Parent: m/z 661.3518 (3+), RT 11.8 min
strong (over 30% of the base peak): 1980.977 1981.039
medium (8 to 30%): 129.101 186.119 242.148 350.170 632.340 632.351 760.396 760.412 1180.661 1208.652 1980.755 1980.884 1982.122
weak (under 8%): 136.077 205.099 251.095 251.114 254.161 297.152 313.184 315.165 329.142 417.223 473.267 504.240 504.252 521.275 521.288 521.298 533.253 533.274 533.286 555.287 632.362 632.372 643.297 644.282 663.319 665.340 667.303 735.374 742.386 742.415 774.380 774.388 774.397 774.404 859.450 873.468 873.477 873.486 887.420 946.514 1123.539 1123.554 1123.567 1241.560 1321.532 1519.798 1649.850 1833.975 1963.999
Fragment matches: 533.253 y(5), 774.397 y(7), 873.468 y(8), 1123.567 y(10), 254.161 b(2), 417.223 b(3), 504.252 b(4), 632.351 b(5), 760.412 b(6), 946.514 b(8), 555.287 b(9)^2+, 1208.652 b(10), 1649.850 b(14), 315.165 y(3)-18, 643.297 y(6)-18, 644.282 y(6)-17, 774.404 y(14)-18^2+, 742.386 b(6)-18, 136.077 imm. Y
Putative peptide: RPYSKQVSYVIQAEGKE (confidence 99%)
Chemical formula: C88H140N24O28
Calculated mass: 1981.0269 Da
Matched intensity: 20%
Cleavages seen: 11 of 16
Measured neutral mass: 1981.034 Da
Residues whose order the peaks leave open: R1-P2, I11-Q12, A13-E14, G15-E17

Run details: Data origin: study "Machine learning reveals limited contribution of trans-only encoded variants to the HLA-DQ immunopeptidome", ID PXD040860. Organism: Homo sapiens. Recorded for this sample: run type: fraction series; strain: IHW09084; material: HLA-homozygous B lymphoblastoid cells; medium: RPMI with 15% fetal bovine serum and sodium pyruvate; extract: HLA-DQ-bound peptides (SPVL3 antibody affinity eluate); fraction: RP-HPLC fraction 19. Protease digestion: not performed. Measured on TripleTOF 5600.